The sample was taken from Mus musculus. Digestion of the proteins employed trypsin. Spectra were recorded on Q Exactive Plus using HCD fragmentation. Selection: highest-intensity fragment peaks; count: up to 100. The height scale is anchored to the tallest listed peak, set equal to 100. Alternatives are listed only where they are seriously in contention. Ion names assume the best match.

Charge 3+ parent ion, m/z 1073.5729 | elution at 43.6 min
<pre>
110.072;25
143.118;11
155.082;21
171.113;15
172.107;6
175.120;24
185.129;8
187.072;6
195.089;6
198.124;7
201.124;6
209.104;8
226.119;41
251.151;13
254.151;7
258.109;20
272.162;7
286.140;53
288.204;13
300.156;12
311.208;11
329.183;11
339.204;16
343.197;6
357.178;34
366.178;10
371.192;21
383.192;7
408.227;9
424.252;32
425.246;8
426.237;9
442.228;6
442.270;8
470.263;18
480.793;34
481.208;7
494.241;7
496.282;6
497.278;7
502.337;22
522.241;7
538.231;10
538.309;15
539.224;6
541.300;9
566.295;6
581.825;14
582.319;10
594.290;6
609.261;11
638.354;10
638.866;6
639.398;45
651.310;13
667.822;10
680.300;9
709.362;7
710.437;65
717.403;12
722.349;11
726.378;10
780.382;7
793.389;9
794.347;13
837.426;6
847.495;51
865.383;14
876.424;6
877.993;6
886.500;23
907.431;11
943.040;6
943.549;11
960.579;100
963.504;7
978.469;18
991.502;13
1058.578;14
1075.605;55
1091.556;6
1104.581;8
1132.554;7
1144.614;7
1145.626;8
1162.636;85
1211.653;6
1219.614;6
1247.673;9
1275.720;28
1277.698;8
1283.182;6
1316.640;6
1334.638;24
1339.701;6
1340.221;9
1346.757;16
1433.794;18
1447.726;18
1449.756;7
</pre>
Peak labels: 175.120 is y1, 288.204 is y2, 502.337 is y3, 639.398 is y4, 710.437 is y5, 847.495 is y6, 424.252 is y6++, 960.579 is y7, 480.793 is y7++, 1075.605 is y8, 538.309 is y8++, 1162.636 is y9, 581.825 is y9++, 1275.720 is y10, 1346.757 is y11, 1433.794 is y12, 717.403 is y12++, 886.500 is y16++, 943.040 is y17++, 1211.653 is y22++, 1339.701 is y25++, 171.113 is b2, 286.140 is b3, 357.178 is b4, 470.263 is b5, 541.300 is b6, 726.378 is b8, 991.502 is b11, 1104.581 is b12, 1219.614 is b13, 1334.638 is b14, 667.822 is b14++, 1447.726 is b15, 943.549 is y7-NH3, 1058.578 is y8-NH3, 1144.614 is y9-H2O, 877.993 is y16-NH3++, 709.362 is b8-NH3, 1316.640 is b14-H2O, 963.504 is b21-H2O++, 143.118 is a2, 329.183 is a4, 442.270 is a5, 155.082 is int PG, 185.129 is int AL, 187.072 is int AD, 195.089 is int GH, 201.124 is int LS, 209.104 is int HA, 226.119 is int PGA, 251.151 is int HL, 254.151 is int ALS-H2O, 258.109 is int ADA, 272.162 is int ALS, 300.156 is int DAL, 339.204 is int LPGA, 343.197 is int ALSA, 366.178 is int HLD, 371.192 is int ADAL, 383.192 is int DLPG, 426.237 is int PGALS, 481.208 is int HLDD, 497.278 is int PGALSA, 110.072 is imm. H, 1145.626 is y9-H2O M+1
Likeliest peptide: VADALANAAGHLDDLPGALSALSDLHAHK[hydroxyisobutyryl]LR
Posterior probability: 0.90
Mods: hydroxyisobutyrylation on K29
Elemental formula: C140H228N42O45
Matched intensity: 80%
Bonds covered: 24 of 30
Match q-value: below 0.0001
Stretches of unproven order: V1-A2, N7-A8, G10-H11, P16-L19